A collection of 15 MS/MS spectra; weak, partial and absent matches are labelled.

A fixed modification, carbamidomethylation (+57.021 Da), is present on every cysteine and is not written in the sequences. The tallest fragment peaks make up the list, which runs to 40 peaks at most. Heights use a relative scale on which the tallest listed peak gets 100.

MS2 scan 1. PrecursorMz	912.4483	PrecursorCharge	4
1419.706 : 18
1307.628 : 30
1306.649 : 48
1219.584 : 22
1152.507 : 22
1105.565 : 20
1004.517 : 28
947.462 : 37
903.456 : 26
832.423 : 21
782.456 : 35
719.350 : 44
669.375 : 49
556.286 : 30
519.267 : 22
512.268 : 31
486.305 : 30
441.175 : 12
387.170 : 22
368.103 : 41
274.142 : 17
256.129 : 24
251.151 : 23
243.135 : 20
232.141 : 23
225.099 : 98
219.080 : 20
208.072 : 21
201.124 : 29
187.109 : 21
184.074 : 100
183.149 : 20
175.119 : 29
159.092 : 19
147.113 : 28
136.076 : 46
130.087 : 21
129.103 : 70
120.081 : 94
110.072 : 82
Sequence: SHTDITSLIVSHDSGFLDNVTTDIYHYEPNKK (confidence 0.60)
Peak identities:
mz,ion
147.113,y1
486.305,y4
1306.649,y10
225.099,b2
441.175,b4
129.103,y1-18
130.087,y1-17
1219.584,b23-18^2
110.072,immonium H
120.081,immonium F
136.076,immonium Y

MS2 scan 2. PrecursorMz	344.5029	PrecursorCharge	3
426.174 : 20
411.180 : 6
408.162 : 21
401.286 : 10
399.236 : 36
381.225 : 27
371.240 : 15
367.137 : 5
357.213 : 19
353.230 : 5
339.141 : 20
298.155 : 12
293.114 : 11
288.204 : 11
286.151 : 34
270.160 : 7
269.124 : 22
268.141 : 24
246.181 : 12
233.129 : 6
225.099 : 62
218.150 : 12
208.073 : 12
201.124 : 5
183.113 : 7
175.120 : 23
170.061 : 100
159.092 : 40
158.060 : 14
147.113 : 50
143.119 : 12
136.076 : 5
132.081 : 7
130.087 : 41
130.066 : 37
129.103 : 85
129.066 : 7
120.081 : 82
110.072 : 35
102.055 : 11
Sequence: unidentified

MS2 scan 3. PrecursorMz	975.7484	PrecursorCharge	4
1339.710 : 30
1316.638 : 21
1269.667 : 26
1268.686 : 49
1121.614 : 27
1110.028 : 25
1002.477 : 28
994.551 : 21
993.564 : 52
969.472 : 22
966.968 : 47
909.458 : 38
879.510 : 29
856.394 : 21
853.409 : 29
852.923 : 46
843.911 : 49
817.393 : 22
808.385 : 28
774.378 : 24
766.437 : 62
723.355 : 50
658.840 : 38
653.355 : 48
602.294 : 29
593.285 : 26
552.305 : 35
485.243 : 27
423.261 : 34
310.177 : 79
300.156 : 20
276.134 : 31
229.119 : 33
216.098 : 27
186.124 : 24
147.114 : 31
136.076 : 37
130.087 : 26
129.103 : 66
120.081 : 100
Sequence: no reliable match

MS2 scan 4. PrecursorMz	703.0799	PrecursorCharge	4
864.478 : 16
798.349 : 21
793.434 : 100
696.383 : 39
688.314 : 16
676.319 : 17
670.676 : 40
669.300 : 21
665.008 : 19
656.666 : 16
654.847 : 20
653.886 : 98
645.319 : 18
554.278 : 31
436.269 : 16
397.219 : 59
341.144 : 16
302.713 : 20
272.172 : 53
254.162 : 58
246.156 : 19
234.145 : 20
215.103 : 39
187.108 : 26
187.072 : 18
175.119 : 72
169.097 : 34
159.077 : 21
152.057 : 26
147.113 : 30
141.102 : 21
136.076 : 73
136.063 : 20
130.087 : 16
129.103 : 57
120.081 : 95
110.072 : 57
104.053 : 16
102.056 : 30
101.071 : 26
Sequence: none found

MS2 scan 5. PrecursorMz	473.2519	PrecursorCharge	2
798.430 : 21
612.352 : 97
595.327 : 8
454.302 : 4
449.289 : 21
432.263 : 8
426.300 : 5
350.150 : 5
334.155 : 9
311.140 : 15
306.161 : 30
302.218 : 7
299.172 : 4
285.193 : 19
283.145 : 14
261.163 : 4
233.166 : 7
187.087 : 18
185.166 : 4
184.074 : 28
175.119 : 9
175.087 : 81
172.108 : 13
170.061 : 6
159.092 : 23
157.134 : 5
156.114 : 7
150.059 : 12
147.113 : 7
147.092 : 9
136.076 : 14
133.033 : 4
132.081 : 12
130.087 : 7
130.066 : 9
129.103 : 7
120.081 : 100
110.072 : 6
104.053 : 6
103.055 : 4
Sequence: VAGAAMNRR (confidence 0.25)
Peak identities:
mz,ion
175.119,y1
299.172,b4
104.053,immonium M

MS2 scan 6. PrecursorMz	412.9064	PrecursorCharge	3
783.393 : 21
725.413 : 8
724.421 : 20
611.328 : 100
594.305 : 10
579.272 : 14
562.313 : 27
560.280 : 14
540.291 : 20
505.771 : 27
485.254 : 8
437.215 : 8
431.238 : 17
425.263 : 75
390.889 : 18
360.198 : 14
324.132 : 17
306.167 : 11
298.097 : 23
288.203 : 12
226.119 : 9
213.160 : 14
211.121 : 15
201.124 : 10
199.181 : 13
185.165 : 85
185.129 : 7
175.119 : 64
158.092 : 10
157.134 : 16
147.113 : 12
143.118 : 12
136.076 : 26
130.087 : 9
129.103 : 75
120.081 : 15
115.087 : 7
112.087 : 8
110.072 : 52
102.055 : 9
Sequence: LLARPTHCIR (confidence 0.85)
Peak identities:
mz,ion
175.119,y1
288.203,y2
783.393,y6
505.771,y8^2
562.313,y9^2
158.092,y1-17
199.181,a2
110.072,immonium H
112.087,immonium R-17

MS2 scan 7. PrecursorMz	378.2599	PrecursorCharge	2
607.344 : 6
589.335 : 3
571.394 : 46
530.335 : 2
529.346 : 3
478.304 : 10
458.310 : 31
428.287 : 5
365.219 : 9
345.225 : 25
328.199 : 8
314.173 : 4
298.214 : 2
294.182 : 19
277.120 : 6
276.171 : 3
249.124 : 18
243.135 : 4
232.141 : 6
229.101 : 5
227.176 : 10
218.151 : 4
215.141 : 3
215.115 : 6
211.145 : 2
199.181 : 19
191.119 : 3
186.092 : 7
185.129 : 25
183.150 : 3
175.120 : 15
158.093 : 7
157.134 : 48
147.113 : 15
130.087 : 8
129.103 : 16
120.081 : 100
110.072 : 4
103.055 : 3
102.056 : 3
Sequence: ALLILGR (confidence 0.90)
Peak identities:
mz,ion
175.120,y1
232.141,y2
345.225,y3
458.310,y4
571.394,y5
185.129,b2
298.214,b3
158.093,y1-17
215.115,y2-17
328.199,y3-17
157.134,a2
199.181,internal LL-28
227.176,internal LL

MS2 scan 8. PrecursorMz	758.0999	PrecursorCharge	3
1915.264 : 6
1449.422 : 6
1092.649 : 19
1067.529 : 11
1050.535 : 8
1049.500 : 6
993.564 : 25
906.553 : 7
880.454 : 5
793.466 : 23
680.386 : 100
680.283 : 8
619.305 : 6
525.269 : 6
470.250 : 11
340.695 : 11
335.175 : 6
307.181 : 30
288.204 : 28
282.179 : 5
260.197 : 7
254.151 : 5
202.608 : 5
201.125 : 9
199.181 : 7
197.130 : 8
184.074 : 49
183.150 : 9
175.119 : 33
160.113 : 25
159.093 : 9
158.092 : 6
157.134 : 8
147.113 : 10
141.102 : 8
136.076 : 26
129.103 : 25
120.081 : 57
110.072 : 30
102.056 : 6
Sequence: DFKDLFSTLIVSLLPLSAHR (confidence 0.90)
Peak identities:
mz,ion
175.119,y1
470.250,y4
680.386,y6
340.695,y6^2
793.466,y7
906.553,y8
1092.649,y10
619.305,b5
1067.529,b9
158.092,y1-17
525.269,b9-18^2
201.125,internal SL
110.072,immonium H
120.081,immonium F

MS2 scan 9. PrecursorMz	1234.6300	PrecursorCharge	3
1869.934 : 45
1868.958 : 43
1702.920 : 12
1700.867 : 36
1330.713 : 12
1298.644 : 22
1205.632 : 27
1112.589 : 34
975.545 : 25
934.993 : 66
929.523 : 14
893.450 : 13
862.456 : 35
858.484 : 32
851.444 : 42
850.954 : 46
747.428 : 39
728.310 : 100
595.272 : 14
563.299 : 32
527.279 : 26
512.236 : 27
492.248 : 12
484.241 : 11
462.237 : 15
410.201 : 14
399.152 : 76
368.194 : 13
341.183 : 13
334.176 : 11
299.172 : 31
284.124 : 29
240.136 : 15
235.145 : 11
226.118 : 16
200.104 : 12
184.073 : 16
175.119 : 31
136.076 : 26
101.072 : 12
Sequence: no confident match

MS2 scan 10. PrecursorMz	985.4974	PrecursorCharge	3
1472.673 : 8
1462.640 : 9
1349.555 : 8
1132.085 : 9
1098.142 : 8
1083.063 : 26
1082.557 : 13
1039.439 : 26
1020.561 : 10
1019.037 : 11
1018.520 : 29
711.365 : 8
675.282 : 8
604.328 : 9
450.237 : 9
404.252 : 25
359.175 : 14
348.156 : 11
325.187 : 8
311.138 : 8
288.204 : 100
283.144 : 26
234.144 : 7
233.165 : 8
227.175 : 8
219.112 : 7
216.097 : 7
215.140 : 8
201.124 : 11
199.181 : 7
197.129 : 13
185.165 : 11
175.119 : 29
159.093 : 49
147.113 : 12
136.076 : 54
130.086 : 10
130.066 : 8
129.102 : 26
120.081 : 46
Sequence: no confident match

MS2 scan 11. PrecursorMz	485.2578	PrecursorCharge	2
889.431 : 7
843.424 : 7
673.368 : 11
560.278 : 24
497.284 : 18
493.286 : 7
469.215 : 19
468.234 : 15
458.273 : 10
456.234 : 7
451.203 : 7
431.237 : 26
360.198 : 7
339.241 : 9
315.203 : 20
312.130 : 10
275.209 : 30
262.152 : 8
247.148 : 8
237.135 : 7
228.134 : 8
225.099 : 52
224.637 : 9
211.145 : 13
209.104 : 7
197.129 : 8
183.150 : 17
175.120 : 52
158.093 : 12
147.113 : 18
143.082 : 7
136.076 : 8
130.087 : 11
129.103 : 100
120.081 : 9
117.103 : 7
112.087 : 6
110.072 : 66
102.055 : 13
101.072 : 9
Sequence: no peptide assigned

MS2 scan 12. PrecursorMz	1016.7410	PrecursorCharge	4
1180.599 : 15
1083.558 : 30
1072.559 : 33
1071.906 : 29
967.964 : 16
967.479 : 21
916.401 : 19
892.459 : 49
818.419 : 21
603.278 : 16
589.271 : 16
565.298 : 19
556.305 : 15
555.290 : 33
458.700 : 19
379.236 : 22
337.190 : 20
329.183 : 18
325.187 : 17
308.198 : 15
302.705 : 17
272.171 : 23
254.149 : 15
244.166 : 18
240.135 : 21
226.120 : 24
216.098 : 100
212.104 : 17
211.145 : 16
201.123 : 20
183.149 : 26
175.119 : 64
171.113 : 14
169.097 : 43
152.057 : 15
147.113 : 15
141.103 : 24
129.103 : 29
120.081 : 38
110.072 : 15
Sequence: no reliable match

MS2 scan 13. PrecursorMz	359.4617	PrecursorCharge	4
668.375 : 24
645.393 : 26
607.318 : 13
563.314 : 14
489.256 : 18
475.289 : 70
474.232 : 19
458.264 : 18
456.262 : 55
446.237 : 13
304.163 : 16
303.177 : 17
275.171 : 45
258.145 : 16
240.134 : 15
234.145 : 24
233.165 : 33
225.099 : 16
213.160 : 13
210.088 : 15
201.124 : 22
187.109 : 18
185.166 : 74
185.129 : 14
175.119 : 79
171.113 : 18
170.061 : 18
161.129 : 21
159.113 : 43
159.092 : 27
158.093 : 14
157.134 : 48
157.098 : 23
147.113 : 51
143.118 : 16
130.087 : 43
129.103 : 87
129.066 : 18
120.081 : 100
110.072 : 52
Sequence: none found

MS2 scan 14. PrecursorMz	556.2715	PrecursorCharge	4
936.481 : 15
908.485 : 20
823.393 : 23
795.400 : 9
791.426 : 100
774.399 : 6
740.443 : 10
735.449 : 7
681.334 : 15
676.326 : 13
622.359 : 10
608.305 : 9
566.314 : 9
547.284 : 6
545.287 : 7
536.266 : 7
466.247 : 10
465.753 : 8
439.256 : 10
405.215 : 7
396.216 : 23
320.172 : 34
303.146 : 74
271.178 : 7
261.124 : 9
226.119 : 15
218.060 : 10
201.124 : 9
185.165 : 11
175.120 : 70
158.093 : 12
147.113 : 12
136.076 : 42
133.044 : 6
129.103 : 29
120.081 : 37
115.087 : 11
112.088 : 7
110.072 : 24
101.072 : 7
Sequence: unassigned

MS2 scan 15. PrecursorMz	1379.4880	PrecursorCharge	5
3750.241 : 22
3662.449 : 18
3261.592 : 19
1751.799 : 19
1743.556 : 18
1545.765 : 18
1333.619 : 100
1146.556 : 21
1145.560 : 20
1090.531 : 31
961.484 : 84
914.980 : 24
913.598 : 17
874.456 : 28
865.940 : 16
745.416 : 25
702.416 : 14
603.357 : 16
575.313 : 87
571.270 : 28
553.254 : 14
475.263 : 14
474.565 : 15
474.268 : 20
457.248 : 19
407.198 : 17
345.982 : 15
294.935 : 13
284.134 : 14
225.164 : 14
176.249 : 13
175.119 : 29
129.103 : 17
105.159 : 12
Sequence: not identified

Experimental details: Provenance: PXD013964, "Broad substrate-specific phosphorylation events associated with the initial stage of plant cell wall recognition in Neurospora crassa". The sample was prepared from Neurospora crassa. Enzymatic digestion was performed using trypsin. Instrument: Q Exactive.